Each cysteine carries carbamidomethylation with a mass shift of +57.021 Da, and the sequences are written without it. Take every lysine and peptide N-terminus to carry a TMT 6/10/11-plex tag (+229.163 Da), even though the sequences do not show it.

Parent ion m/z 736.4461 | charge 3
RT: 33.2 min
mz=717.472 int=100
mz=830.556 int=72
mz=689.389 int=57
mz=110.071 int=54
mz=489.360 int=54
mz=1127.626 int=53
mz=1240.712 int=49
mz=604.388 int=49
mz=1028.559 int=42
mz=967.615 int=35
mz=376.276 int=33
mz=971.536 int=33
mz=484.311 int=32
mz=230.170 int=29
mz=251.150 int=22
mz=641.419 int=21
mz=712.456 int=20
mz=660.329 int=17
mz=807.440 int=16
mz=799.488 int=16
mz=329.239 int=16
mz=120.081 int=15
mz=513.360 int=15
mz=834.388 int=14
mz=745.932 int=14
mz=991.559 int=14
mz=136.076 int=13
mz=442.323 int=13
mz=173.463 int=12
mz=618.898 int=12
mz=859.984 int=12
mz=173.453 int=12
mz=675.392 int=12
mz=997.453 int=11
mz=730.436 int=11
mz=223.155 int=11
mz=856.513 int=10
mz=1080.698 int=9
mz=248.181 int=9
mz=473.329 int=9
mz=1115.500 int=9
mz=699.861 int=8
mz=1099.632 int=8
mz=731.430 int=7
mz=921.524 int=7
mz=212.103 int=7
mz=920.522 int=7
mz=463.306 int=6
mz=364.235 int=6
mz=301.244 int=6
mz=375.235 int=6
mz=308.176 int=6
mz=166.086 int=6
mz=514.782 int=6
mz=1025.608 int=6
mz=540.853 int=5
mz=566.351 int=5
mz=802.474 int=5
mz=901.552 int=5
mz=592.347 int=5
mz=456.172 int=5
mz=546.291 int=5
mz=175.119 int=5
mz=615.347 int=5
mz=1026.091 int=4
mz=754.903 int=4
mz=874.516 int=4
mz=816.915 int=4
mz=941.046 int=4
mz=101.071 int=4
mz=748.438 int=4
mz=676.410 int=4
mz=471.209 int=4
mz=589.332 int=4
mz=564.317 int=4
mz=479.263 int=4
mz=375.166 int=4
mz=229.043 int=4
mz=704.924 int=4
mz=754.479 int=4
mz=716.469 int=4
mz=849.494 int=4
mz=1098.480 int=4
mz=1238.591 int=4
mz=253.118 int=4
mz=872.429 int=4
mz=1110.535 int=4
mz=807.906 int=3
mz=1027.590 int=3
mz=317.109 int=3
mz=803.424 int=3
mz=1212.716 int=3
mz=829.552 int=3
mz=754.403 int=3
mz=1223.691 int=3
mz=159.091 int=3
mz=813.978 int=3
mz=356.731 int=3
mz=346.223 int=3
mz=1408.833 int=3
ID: VLAQASGN[+0.9840]GVIHLLDLK, probability 99%
Modifications: deamidation on N8 | Chemical formula: C94[13C]8H173N23[15N]2O28 | Precursor error: +3.3 ppm | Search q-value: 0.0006 | From protein: Sperm-associated antigen 16 protein (SPAG16, Q8N0X2) | Residues: 576-592 | Taxon: Homo sapiens | Measured neutral mass: 2206.316 Da | Order not shown by the fragments: none
Assignments: 101.071 immonium Q, 110.071 immonium H, 223.155 internal IH-CO, 230.170 cleaved tag, 251.150 internal IH, 301.244 a1, 317.109 internal SGN[+0.9840]G, 329.239 b1, 364.235 internal IHL, 376.276 y1, 442.323 b2, 463.306 internal VIHL, 479.263 internal HLLD, 484.311 y6^2+, 489.360 y2, 513.360 b3, 540.853 y7^2+, 604.388 y3, 618.898 y9^2+, 641.419 b4, 676.410 y10^2+, 689.389 b12^2+, 704.924 y11^2+, 712.456 b5, 717.472 y4, 730.436 precursor-H2O^3+, 745.932 b13^2+, 748.438 y12^2+, 799.488 b6, 802.474 b14^2+, 830.556 y5, 856.513 b7, 859.984 b15^2+, 967.615 y6, 971.536 b8, 1028.559 b9, 1080.698 y7, 1099.632 a10, 1127.626 b10, 1212.716 a11, 1223.691 b11-NH3, 1240.712 b11, 1408.833 y11

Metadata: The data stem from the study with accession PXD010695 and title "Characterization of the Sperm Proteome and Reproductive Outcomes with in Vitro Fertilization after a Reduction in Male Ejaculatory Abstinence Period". Species of origin: Homo sapiens. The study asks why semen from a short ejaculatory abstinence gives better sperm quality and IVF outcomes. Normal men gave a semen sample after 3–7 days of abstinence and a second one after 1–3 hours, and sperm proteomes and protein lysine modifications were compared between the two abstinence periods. Sample conditions: material: sperm from semen; clinical group: normal. For digestion, trypsin was used. Note that the data were acquired on Orbitrap Fusion with HCD fragmentation.